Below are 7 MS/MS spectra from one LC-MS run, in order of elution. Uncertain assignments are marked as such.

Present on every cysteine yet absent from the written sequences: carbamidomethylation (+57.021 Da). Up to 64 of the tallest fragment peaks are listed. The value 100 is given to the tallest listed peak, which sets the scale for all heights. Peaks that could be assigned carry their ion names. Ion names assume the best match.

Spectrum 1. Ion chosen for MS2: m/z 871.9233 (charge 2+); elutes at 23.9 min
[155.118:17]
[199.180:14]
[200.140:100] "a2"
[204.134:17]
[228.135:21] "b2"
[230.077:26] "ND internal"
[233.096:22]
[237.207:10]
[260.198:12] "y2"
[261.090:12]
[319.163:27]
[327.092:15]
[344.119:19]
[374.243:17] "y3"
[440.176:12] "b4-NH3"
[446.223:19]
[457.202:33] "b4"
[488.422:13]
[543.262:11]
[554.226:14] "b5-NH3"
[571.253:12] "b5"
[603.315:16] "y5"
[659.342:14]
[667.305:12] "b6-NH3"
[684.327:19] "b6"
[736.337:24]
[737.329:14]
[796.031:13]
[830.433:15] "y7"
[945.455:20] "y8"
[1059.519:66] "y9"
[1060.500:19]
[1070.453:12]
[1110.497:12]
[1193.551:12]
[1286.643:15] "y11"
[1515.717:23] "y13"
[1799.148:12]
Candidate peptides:
* NINDNINDNINDNIK - 98%
PTMs: none | Formula: C70H115N23O29 | Calculated monoisotopic mass: 1741.8231 Da | Share of listed intensity explained: 57% | Bonds covered: 9 of 14 | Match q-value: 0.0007

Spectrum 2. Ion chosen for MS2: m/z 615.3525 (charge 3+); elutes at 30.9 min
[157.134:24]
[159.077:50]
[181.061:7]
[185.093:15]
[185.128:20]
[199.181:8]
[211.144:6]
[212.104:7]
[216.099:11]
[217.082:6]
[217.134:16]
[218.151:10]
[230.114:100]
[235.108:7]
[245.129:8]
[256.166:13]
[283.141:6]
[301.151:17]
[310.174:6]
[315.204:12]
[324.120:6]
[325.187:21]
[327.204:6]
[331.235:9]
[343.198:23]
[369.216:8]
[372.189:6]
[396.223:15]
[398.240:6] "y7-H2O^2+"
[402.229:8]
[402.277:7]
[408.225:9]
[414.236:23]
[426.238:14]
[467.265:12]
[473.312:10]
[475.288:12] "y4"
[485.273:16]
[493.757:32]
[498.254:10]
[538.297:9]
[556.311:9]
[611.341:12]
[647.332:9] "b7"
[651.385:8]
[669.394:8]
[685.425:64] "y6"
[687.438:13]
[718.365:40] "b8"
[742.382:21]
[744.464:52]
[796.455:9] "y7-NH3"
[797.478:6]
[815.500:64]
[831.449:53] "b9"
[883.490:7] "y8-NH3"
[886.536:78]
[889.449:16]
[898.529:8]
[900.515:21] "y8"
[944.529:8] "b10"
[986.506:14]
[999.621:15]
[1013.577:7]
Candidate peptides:
* GGGPQHLAILSQPINTIK - 90%
PTMs: none | Formula: C82H138N24O24 | Calculated monoisotopic mass: 1843.0316 Da | Share of listed intensity explained: 20% | Bonds covered: 6 of 17 | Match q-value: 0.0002
Probable second peptide in the scan: EDPFMLSTYK [z=2] - y2 310.174, y4 498.254, y5 611.341, y6 742.382, y7 889.449, y8 986.506

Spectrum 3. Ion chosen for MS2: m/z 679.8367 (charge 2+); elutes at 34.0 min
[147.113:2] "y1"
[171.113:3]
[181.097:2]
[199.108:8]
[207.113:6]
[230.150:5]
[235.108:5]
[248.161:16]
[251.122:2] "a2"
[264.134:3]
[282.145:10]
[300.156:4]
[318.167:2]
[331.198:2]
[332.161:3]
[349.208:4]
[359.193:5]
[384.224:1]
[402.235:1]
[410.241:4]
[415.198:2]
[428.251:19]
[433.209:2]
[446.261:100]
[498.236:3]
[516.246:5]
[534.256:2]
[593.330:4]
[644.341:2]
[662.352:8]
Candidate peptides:
* MFESIDIQTFK - 60%
* anything else - 40%

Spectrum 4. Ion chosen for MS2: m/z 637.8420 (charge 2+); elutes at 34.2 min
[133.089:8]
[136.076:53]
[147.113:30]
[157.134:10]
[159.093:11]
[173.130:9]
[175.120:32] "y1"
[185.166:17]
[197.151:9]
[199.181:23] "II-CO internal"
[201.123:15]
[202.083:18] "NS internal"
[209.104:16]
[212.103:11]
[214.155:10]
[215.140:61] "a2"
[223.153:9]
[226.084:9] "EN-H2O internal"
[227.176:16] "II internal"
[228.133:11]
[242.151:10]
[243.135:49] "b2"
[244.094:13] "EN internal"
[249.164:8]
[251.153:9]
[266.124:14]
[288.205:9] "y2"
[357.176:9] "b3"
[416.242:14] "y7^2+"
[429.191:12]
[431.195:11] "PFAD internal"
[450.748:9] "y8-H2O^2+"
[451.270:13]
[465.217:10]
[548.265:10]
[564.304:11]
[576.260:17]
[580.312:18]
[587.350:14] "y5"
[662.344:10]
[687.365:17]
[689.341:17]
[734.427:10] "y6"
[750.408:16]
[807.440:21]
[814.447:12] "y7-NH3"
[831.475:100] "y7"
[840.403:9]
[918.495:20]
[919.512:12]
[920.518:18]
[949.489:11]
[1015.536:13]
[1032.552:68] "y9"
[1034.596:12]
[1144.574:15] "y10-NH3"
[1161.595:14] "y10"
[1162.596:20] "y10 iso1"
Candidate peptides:
* IENSPFADIIR - 99%
PTMs: none | Formula: C57H91N15O18 | Calculated monoisotopic mass: 1273.6667 Da | Share of listed intensity explained: 50% | Bonds covered: 8 of 10 | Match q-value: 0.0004
Probable second peptide in the scan: HQYFILNNEGIEYLR [z=3] - b2 266.124, b3 429.191, y3 451.270, b4 576.260, y4 580.312, b5 689.341

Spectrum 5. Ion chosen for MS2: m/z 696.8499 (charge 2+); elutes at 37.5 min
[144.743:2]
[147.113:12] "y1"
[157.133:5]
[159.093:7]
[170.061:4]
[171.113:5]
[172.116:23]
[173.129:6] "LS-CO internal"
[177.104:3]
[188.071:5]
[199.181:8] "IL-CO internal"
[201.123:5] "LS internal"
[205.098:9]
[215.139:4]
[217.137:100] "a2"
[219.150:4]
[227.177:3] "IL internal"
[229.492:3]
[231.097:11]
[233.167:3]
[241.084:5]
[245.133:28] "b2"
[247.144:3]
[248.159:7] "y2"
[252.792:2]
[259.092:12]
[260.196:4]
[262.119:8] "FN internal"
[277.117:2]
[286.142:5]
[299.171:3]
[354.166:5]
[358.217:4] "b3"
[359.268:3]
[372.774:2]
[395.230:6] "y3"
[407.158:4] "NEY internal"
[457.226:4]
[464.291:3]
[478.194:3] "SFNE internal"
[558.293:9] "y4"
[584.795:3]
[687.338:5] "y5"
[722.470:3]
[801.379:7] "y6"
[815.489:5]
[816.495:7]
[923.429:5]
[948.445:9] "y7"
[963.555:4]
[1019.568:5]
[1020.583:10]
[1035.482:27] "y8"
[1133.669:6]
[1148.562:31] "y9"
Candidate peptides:
* MILSFNEYFTK - 99%
PTMs: none | Formula: C66H97N13O18S | Calculated monoisotopic mass: 1391.6795 Da | Share of listed intensity explained: 60% | Bonds covered: 9 of 10 | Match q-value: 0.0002

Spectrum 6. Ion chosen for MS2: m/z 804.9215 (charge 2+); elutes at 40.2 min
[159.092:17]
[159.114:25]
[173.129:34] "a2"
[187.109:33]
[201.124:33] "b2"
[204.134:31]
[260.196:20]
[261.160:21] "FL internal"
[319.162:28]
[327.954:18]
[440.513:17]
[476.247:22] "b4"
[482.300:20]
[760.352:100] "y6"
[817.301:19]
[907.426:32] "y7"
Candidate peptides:
* ISQFLIFPPMQCK - 90%
PTMs: only the fixed ones | Formula: C75H117N17O18S2 | Calculated monoisotopic mass: 1607.8204 Da | Share of listed intensity explained: 52% | Bonds covered: 4 of 12 | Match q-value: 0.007

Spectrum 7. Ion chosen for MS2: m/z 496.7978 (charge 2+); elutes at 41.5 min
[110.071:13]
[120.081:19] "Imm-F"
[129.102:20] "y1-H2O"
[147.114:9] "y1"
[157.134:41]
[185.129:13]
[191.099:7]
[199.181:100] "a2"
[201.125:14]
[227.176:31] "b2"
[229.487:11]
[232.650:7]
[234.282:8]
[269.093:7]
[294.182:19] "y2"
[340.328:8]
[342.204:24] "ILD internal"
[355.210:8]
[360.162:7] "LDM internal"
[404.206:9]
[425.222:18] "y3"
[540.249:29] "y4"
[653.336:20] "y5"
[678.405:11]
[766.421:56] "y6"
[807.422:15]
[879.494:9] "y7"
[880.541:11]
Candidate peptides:
* IIILDMFK - 99%
PTMs: none | Formula: C48H81N9O11S | Calculated monoisotopic mass: 991.5776 Da | Share of listed intensity explained: 66% | Bonds covered: 7 of 7 | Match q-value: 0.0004

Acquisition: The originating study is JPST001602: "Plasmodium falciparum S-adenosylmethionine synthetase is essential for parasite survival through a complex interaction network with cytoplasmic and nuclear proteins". Sample details: organism: Plasmodium falciparum; strain: NF54; extract: streptavidin pull-down of biotinylated proteins; method: nanoLC-MS/MS Orbitrap Exploris 480 DDA positive mode. enzyme=trypsin. MS2 fragmentation method: HCD.